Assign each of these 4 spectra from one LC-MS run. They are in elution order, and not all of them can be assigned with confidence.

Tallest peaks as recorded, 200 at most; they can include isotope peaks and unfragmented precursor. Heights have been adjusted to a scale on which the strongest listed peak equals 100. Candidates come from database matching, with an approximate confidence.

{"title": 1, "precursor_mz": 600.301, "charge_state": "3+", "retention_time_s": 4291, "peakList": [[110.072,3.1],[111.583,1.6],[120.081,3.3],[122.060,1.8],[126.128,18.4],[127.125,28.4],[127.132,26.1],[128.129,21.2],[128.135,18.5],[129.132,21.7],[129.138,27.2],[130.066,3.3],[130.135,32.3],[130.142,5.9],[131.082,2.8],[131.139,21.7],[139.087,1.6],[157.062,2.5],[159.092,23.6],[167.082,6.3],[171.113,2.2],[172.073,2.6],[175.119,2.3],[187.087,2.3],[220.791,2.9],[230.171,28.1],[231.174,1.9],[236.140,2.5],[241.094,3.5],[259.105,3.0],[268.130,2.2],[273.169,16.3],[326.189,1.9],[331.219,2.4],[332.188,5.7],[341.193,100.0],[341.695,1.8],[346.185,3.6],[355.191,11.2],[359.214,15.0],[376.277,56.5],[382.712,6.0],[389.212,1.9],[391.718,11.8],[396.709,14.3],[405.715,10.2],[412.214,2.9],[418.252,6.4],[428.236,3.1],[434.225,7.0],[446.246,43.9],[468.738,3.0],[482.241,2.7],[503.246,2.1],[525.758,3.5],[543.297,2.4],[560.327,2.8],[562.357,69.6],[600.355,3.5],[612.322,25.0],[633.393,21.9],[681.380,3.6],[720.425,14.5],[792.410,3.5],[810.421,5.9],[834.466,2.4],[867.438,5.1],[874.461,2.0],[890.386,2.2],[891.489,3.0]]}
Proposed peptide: (tmt)-ESPS(ph)PTGNSAWK(tmt) [high]
Monoisotopic mass: 1797.8704 Da; Matched intensity: 70%; Protein match: Capping protein inhibiting regulator of actin like (Cracdl, E9Q3M9); Organism: Mus musculus; Order not fixed by the main ion series: S4-T6
Interpreted peaks: 376.28 = y1, 562.36 = y2, 633.39 = y3, 720.43 = y4, 834.47 = y5, 891.49 = y6, 359.21 = b1, 446.25 = b2, 543.30 = b3, 273.17 = y2-NH3++, 874.46 = y6-NH3, 428.24 = b2-H2O, 612.32 = b4-H3PO4, 810.42 = b6-H3PO4, 890.39 = b6-H2O, 867.44 = b7-H3PO4, 331.22 = a1, 418.25 = a2, 172.07 = internal-GN, 241.09 = internal-GNS-H2O, 259.11 = internal-GNS, 159.09 = immonium W, 230.17 = whole tag, 126.13 = reporter ion, 127.13 = reporter ion, 127.13 = reporter ion, 128.13 = reporter ion, 128.14 = reporter ion, 129.13 = reporter ion, 129.14 = reporter ion, 130.14 = reporter ion, 130.14 = reporter ion, 131.14 = reporter ion, 231.17 = whole tag iso1

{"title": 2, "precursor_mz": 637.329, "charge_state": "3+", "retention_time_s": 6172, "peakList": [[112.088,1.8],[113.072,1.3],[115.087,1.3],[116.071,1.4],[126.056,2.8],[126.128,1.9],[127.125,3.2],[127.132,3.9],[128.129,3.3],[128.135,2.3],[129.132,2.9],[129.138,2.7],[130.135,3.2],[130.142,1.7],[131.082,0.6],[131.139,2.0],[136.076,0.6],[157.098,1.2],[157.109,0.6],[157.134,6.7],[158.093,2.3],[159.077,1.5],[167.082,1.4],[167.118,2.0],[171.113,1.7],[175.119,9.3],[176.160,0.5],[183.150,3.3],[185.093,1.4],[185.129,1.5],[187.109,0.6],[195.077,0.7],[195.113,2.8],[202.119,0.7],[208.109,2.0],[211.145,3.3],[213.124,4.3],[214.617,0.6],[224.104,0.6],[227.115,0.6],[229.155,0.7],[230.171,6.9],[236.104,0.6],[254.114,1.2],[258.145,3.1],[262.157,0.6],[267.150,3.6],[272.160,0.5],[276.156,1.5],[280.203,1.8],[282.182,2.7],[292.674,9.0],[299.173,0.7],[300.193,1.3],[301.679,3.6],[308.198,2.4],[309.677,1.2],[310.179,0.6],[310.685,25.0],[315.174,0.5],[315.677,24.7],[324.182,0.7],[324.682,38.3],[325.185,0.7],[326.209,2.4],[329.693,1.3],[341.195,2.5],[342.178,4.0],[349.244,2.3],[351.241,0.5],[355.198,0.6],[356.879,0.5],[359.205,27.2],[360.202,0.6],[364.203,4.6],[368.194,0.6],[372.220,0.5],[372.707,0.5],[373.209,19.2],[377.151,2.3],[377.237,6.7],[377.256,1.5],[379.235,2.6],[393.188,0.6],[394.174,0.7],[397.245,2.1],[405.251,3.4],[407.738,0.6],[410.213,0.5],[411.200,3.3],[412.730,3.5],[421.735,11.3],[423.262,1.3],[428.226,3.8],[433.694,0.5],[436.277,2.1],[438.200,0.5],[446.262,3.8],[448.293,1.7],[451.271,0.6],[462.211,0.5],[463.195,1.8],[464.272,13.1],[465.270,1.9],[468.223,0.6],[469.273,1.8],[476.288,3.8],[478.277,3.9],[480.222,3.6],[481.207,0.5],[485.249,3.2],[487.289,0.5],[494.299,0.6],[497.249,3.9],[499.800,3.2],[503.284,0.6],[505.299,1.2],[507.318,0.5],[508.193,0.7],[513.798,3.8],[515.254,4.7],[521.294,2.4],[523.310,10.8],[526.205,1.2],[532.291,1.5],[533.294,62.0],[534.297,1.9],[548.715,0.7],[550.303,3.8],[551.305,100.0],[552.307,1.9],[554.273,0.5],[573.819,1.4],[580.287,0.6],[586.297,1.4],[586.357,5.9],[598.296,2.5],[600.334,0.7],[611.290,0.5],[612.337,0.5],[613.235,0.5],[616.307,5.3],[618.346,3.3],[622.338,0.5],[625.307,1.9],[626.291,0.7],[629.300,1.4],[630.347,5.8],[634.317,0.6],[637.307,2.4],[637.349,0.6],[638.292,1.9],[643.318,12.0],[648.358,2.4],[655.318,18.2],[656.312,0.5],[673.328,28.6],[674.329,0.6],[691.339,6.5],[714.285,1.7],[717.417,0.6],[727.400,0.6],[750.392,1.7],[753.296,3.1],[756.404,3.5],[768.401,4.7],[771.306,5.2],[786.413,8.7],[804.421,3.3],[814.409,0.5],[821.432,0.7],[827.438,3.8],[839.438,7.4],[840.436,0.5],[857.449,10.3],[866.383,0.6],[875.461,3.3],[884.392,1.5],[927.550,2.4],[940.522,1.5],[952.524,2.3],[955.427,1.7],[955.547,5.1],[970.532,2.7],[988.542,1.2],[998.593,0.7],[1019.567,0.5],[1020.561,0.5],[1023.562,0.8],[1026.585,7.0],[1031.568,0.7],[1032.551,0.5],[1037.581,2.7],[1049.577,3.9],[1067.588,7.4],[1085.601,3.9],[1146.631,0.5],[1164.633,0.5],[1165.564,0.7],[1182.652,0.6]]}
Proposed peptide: (tmt)-FSSPPPLAIGTSS(ph)PSR [fairly high]
Monoisotopic mass: 1908.9549 Da; Matched intensity: 56%; Protein match: Ras-specific guanine nucleotide-releasing factor 1 (Rasgrf1, P27671); Organism: Mus musculus; Order not fixed by the main ion series: P6-L7, P14-S15
Interpreted peaks: 175.12 = y1, 359.21 = y3, 526.21 = y4, 613.24 = y5, 714.29 = y6, 771.31 = y7, 884.39 = y8, 955.43 = y9, 1165.56 = y11, 377.24 = b1, 464.27 = b2, 551.31 = b3, 648.36 = b4, 955.55 = b7, 1026.59 = b8, 157.11 = y1-H2O, 158.09 = y1-NH3, 341.20 = y3-H2O, 342.18 = y3-NH3, 428.23 = y4-H3PO4, 508.19 = y4-H2O, 214.62 = y4-H3PO4++, 515.25 = y5-H3PO4, 616.31 = y6-H3PO4, 673.33 = y7-H3PO4, 753.30 = y7-H2O, 377.15 = y7-H2O++, 786.41 = y8-H3PO4, 866.38 = y8-H2O, 433.69 = y8-H2O++, 857.45 = y9-H3PO4, 970.53 = y10-H3PO4, 1067.59 = y11-H3PO4, 1164.63 = y12-H3PO4, 446.26 = b2-H2O, 533.29 = b3-H2O, 630.35 = b4-H2O, 727.40 = b5-H2O, 349.24 = a1, 436.28 = a2, 523.31 = a3, 927.55 = a7, 998.59 = a8, 131.08 = internal-GT-CO, 157.10 = internal-SP-CO, 157.13 = internal-LA-CO, 159.08 = internal-GT, 167.08 = internal-SP-H2O, 167.12 = internal-PP-CO, 171.11 = internal-IG, 183.15 = internal-PL-CO, 185.09 = internal-SP, 185.13 = internal-LA, 195.11 = internal-PP, 211.15 = internal-PL, 272.16 = internal-IGT, 282.18 = internal-PLA, 308.20 = internal-PPL, 379.24 = internal-PPLA, 405.25 = internal-PPPL, 476.29 = internal-PPPLA, 112.09 = immonium R-NH3, 230.17 = whole tag, 126.13 = reporter ion, 127.13 = reporter ion, 127.13 = reporter ion, 128.13 = reporter ion, 128.14 = reporter ion, 129.13 = reporter ion, 129.14 = reporter ion, 130.14 = reporter ion, 130.14 = reporter ion, 131.14 = reporter ion, 534.30 = b3-H2O iso1, 552.31 = b3 iso1, 674.33 = y7-H3PO4 iso1

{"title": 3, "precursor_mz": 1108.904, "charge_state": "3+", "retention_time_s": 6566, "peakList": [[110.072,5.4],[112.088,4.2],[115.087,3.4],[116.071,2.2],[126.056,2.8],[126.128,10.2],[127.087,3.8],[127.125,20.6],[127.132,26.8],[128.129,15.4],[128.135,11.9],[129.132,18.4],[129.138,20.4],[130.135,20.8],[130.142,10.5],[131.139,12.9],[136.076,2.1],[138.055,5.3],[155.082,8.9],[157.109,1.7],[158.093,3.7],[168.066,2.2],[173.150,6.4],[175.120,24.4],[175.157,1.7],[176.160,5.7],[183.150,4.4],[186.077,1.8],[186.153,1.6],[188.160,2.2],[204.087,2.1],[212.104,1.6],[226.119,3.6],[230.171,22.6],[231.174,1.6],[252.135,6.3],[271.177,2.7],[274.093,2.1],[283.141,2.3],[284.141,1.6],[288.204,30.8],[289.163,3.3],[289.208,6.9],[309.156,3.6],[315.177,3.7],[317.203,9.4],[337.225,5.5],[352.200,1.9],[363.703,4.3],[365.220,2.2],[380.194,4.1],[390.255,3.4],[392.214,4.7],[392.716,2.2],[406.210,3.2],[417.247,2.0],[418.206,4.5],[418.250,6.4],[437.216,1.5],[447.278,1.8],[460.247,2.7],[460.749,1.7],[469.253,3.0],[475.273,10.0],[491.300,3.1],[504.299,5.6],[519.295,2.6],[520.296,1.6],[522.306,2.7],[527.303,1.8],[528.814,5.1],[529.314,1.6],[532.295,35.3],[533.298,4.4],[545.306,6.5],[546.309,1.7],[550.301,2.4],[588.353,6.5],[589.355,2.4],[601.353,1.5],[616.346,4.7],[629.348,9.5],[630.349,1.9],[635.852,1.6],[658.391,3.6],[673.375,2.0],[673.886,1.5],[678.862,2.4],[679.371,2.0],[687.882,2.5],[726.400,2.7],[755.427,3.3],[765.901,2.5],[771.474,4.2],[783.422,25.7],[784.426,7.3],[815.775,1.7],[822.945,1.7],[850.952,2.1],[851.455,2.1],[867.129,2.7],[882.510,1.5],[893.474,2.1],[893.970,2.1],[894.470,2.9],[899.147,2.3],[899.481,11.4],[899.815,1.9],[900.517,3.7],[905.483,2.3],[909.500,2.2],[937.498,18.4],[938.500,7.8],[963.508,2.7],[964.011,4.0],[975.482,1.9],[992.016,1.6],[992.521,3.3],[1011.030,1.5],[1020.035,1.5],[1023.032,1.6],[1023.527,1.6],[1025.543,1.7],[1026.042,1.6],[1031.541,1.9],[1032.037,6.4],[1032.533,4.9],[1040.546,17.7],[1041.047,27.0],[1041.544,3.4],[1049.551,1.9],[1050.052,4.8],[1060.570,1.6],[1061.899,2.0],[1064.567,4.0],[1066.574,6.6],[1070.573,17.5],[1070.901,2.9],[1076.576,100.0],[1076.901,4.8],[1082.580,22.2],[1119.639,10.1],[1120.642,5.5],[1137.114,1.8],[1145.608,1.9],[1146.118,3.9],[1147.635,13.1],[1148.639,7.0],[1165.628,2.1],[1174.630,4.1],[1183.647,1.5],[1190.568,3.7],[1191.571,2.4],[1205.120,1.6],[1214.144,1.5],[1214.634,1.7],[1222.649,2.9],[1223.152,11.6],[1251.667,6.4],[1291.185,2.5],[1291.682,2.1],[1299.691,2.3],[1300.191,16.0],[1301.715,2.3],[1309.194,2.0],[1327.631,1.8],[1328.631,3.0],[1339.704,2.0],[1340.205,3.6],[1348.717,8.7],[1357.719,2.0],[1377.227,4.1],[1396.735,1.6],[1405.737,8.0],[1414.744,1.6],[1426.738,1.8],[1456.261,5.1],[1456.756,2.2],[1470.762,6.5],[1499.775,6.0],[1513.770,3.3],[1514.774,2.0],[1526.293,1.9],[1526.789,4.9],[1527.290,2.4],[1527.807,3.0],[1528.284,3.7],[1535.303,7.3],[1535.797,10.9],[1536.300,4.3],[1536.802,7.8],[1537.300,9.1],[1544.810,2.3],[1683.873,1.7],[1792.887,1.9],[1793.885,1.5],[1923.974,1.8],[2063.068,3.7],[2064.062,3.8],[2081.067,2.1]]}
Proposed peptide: (tmt)-STGGPPGPGPLPGPQGLSSSSGS(ph)RELLGAELR [very low]; alternatively (tmt)-STGGPPGPGPLPGPQGLSSS(ph)SGSRELLGAELR [very low]; alternatively (tmt)-STGGPPGPGPLPGPQGLSSSS(ph)GSRELLGAELR [very low]; alternatively (tmt)-STGGPPGPGPLPGPQGLSS(ph)SSGSRELLGAELR [very low]
The site of the modification is ambiguous.
Protein match: Arf-GAP with GTPase, ANK repeat and PH domain-containing protein 2 (Agap2, Q3UHD9); Organism: Mus musculus
Interpreted peaks (best match): 175.12 = y1, 288.20 = y2, 417.25 = y3, 545.31 = y5, 658.39 = y6, 771.47 = y7, 900.52 = y8, 528.81 = y9++, 317.20 = b1, 418.25 = b2, 475.27 = b3, 532.30 = b4, 629.35 = b5, 726.40 = b6, 783.42 = b7, 937.50 = b9, 1147.64 = b11, 1301.72 = b13, 157.11 = y1-H2O, 158.09 = y1-NH3, 271.18 = y2-NH3, 882.51 = y8-H2O, 678.86 = y13-H3PO4++, 765.90 = y15-H3PO4++, 850.95 = y17-H3PO4++, 963.51 = y19-H3PO4++, 992.02 = y20-H3PO4++, 1040.55 = y21-H3PO4++, 1145.61 = y23-H3PO4++, 1222.65 = y25-H3PO4++, 1299.69 = y27-H3PO4++, 1405.74 = b29-H3PO4++, 390.26 = a2, 447.28 = a3, 504.30 = a4, 601.35 = a5, 755.43 = a7, 909.50 = a9, 1119.64 = a11, 212.10 = internal-GGP, 252.14 = internal-GPP, 283.14 = internal-GPQ, 309.16 = internal-GGPP, 365.22 = internal-PGPL, 380.19 = internal-PGPQ, 406.21 = internal-PPGPG, 437.22 = internal-PGPQG, 519.30 = internal-PGPGPL, 550.30 = internal-PGPQGL, 112.09 = immonium R-NH3, 230.17 = whole tag, 126.13 = reporter ion, 127.13 = reporter ion, 127.13 = reporter ion, 128.13 = reporter ion, 128.14 = reporter ion, 129.13 = reporter ion, 129.14 = reporter ion, 130.14 = reporter ion, 130.14 = reporter ion, 131.14 = reporter ion, 231.17 = whole tag iso1, 289.21 = y2 iso1, 520.30 = internal-PGPGPL iso1, 529.31 = y9++ iso1, 533.30 = b4 iso1, 546.31 = y5 iso1, 630.35 = b5 iso1, 784.43 = b7 iso1, 851.46 = y17-H3PO4++ iso1, 938.50 = b9 iso1, 964.01 = y19-H3PO4++ iso1, 992.52 = y20-H3PO4++ iso1, 1041.05 = y21-H3PO4++ iso1, 1041.54 = y21-H3PO4++ iso2, 1120.64 = a11 iso1, 1146.12 = y23-H3PO4++ iso1, 1148.64 = b11 iso1

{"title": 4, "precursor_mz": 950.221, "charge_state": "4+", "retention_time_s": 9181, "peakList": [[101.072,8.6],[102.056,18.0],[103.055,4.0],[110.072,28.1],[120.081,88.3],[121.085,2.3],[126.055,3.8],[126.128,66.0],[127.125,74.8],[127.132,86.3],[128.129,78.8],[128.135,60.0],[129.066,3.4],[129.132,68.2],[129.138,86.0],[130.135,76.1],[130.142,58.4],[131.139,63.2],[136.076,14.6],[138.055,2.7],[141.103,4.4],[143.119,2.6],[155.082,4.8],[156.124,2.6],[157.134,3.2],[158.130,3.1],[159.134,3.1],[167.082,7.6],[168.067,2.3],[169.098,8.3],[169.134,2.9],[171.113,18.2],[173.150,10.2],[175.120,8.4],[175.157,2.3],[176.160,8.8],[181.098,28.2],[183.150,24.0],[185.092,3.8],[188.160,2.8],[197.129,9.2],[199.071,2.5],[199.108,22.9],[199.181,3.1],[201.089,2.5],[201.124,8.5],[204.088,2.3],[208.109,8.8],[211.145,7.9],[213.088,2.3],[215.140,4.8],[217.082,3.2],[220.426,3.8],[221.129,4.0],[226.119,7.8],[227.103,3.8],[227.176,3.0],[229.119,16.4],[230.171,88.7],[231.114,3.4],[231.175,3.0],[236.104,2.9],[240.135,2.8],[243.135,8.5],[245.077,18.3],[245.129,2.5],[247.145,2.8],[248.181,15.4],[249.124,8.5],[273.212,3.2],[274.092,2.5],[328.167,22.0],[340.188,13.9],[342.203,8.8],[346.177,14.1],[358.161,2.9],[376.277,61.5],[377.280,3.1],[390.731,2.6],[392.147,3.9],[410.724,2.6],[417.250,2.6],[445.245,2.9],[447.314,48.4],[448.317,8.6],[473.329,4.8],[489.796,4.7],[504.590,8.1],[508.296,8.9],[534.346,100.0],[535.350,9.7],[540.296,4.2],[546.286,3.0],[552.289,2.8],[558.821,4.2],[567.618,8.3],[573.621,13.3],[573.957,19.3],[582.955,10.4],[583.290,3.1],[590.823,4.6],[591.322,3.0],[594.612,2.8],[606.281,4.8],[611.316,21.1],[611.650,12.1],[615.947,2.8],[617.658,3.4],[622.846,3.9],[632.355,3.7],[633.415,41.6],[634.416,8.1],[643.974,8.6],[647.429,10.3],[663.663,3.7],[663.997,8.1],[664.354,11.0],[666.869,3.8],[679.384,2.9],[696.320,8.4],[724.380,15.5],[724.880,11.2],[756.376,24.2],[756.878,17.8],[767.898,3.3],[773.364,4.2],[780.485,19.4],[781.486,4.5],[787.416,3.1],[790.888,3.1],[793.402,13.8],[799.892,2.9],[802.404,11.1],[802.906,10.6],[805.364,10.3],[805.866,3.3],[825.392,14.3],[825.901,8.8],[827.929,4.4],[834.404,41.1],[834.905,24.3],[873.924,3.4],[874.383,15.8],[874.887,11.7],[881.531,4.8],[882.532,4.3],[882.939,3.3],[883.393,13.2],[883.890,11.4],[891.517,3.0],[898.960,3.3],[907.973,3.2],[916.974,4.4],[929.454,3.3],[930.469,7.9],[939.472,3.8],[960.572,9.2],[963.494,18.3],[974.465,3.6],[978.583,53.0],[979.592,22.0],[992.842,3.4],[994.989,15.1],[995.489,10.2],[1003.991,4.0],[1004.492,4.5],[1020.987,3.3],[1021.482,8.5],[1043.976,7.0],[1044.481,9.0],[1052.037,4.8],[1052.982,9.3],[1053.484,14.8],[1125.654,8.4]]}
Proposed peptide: (tmt)-M(ox)K(tmt)ESETFS(ph)DSS(ph)PIEIIDEFPTFVSAK(tmt) [medium]; alternatively (tmt)-M(ox)K(tmt)ESETFS(ph)DS(ph)SPIEIIDEFPTFVSAK(tmt) [very low]
The site of the modification is ambiguous.
Interpreted peaks (best match): 376.28 = y1, 447.31 = y2, 534.35 = y3, 633.42 = y4, 780.49 = y5, 881.53 = y6, 978.58 = y7, 489.80 = y7++, 1125.65 = y8, 540.30 = b5++, 590.82 = b6++, 664.35 = b7++, 805.36 = b9++, 960.57 = y7-H2O, 756.38 = b9-H3PO4++, 799.89 = b10-H3PO4++, 883.39 = b11-H3PO4++, 1052.98 = b14-H3PO4++, 328.17 = internal-FPT-H2O, 340.19 = internal-PIE, 342.20 = internal-IID, 346.18 = internal-FPT, 358.16 = internal-IDE, 392.15 = internal-DEF, 445.25 = internal-PTFV, 102.06 = immonium E, 120.08 = immonium F, 230.17 = whole tag, 126.13 = reporter ion, 127.13 = reporter ion, 127.13 = reporter ion, 128.13 = reporter ion, 128.14 = reporter ion, 129.13 = reporter ion, 129.14 = reporter ion, 130.14 = reporter ion, 130.14 = reporter ion, 131.14 = reporter ion, 121.09 = immonium F iso1, 231.18 = whole tag iso1, 377.28 = y1 iso1, 448.32 = y2 iso1, 535.35 = y3 iso1, 591.32 = b6++ iso1, 634.42 = y4 iso1, 756.88 = b9-H3PO4++ iso1, 781.49 = y5 iso1, 805.87 = b9++ iso1, 882.53 = y6 iso1, 883.89 = b11-H3PO4++ iso1, 979.59 = y7 iso1, 1053.48 = b14-H3PO4++ iso1

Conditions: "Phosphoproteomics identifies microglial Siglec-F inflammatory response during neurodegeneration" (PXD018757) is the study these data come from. The sample derives from Mus musculus. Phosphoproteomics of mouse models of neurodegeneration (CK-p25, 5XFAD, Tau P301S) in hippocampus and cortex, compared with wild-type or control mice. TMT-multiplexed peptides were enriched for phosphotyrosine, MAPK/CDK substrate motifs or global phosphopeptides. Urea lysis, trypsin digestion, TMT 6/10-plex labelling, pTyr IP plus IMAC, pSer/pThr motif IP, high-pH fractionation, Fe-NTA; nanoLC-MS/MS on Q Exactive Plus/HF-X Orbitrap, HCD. The peptides result from digestion with trypsin. Fragmentation type: HCD.